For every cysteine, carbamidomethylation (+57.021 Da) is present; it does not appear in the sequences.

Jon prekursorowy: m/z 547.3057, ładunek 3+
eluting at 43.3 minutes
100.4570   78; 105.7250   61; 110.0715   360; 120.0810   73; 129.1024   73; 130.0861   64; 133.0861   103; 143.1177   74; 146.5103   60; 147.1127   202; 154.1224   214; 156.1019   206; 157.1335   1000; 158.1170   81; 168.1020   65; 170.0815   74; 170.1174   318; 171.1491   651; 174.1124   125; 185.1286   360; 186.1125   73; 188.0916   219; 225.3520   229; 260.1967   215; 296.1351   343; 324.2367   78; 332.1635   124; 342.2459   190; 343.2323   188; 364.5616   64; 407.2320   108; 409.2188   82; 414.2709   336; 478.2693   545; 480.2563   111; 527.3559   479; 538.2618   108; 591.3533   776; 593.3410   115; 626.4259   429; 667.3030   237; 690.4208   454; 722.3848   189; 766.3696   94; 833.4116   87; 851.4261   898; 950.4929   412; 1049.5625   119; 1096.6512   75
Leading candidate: ALTGHLEEVVLAM(ox)LK
Probability correct: 99%
Next best: none close
PTMs: oxidation on M13 | Formula: C73H126N18O22S | Calculated mass: 1638.9015 Da | Error: -3.8 ppm | Cleavages seen: 11 of 14 | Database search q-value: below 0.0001 | Protein: Annexin A1 (Anxa1, P10107) | Organism: Mus musculus | Order not shown by the fragments: A1-L2, T3-H5
Interpreted peaks: a2 at 157.1335 | b8 at 851.4261 | y5 at 591.3533 | y4 at 478.2693 | y5-CH4SO at 527.3559 | y6 at 690.4208 | y6-CH4SO at 626.4259 | b9 at 950.4929 | immonium H at 110.0715 | b2 at 185.1286 | int TGH at 296.1351 | y4-CH4SO at 414.2709 | y2 at 260.1967 | y1 at 147.1127 | b7 at 722.3848 | y3-CH4SO at 343.2323 | int LAM(ox) at 332.1635 | b10 at 1049.5625 | b6 at 593.3410 | b5 at 480.2563 | y3 at 407.2320 | b8-H2O at 833.4116 | int LTGH at 409.2188 | y1-H2O at 129.1024 | y1-NH3 at 130.0861

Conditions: Sample species: Mus musculus. Conditions of this sample: strain: NIH3T3; material: cell lysate; extract: biotinylated 20(S)-hydroxycholesterol probe pulldown. Digestion enzyme: trypsin. Fragmented using HCD.